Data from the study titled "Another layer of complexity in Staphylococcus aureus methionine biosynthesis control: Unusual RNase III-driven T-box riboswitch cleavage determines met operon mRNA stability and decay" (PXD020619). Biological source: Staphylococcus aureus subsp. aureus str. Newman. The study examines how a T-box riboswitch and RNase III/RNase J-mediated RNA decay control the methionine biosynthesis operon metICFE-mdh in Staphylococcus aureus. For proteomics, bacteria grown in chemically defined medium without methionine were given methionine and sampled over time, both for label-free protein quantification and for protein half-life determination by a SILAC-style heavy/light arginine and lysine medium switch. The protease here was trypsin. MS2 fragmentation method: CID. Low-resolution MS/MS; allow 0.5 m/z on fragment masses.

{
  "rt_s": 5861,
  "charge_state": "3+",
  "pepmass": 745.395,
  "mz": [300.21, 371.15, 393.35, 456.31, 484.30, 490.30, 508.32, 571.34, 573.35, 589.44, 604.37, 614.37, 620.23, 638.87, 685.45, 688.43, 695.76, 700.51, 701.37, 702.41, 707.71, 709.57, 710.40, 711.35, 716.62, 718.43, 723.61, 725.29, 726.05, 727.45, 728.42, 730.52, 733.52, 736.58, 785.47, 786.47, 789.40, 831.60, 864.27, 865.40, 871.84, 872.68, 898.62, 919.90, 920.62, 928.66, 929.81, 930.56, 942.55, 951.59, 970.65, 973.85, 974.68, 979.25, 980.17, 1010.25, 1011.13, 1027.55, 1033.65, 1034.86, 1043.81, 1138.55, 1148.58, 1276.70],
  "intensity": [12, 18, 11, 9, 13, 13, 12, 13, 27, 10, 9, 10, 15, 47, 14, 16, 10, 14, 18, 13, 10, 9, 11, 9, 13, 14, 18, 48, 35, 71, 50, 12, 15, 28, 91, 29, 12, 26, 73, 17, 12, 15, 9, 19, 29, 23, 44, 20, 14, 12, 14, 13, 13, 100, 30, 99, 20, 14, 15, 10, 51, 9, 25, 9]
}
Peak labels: y5 573.35 | y6 688.43 | y7 785.47 | y7^2 393.35 | y8 898.62 | y9 1027.55 | y12^2 685.45 | y15^2 864.27 | y16^2 928.66 | y17^2 1010.25 | b4 508.32 | b6 718.43 | b10^2 604.37 | b12^2 725.29 | b14^2 831.60 | b4-H2O 490.30 | b6-NH3 701.37 | b12-H2O^2 or y18^3 716.62 | y7 13C 786.47
Matches:
  SKYEPLFDKVELPN(+0.98)GVELR, 98%
PTMs: deamidation on N14
Chemical formula: C102H160N24O32
Calculated mass: 2233.1630 Da
Intensity explained: 37%
Bond coverage: 10 of 18
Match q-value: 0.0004
Neutral mass: 2233.163 Da
Residues the ladder does not order: S1-K2, P5-L6, D8-V10, G15-R19